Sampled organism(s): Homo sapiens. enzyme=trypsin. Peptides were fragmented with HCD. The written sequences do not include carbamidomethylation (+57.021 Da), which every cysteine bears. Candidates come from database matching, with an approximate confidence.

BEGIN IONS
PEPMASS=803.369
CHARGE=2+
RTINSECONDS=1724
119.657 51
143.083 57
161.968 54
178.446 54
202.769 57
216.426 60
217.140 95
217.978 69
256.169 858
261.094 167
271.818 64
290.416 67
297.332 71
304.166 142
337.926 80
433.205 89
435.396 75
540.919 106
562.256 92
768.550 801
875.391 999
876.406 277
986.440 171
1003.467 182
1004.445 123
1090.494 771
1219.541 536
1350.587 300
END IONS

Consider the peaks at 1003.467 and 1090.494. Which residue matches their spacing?
Gap of 87.027 observed, consistent with residue mass 87.032 for serine (S).

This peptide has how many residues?
Number of residues: 14.

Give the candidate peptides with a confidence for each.
AALMESQGQQQ(deam)EER, 85% / AALMESQGQQ(deam)QEER, 5% / AALMESQGQ(deam)QQEER, 5%

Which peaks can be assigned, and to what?
304.166 is y2 | 433.205 is y3 | 562.256 is y4 | 875.391 is y7 | 1003.467 is y8 | 1090.494 is y9 | 1219.541 is y10 | 1350.587 is y11 | 143.083 is b2 | 256.169 is b3 | 986.440 is y8-NH3 | 261.094 is int(ME)

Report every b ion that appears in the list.
b2 and b3.

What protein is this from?
Nuclear mitotic apparatus protein 1 (NUMA1, Q14980), residues 986 to 999.

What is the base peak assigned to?
The signal at m/z 875.391 is annotated y7: the last 7 residues (GQQQEER), charge 1+.

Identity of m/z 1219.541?
Ion: y10. m/z: 1219.541. Corresponds to the last 10 residues (ESQGQQQEER), charge 1+.